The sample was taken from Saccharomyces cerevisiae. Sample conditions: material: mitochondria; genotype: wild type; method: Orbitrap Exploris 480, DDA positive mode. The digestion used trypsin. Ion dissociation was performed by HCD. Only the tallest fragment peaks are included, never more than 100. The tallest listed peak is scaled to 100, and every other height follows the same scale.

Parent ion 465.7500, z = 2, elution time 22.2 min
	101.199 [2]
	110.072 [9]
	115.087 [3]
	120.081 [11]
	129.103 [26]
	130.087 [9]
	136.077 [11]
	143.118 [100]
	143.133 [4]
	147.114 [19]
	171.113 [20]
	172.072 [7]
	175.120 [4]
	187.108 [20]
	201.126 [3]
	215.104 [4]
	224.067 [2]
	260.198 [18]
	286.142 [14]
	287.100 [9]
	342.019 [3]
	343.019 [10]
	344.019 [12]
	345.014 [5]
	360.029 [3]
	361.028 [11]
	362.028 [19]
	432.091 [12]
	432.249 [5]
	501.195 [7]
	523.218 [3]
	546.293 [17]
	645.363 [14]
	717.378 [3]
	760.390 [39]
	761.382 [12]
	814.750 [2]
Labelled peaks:
* 147.114 = y1 +K
* 260.198 = y2 +I
* 432.249 = y4 +GD
* 546.293 = y5 +N
* 645.363 = y6 +V
* 760.390 = y7 +D
* 171.113 = b2 +GI
* 286.142 = b3 +D
* 129.103 = y1-18
* 130.087 = y1-17
* 143.118 = a2
* 172.072 = internal-NG
* 187.108 = internal-DV-28
* 215.104 = internal-DV
* 287.100 = internal-NGD
Suggested sequence: GIDVNGDIK
Probability correct: 0.99
Mods: none | Chemical formula: C39H67N11O15 | Calculated monoisotopic mass: 929.4818 Da | Error: +3.9 ppm | Cleavages seen: 6 of 8 | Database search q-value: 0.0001 | Protein: Dihydrolipoyl dehydrogenase, mitochondrial (LPD1, P09624) | Protein positions: 94-102 | Order not shown by the fragments: G1-I2, G6-D7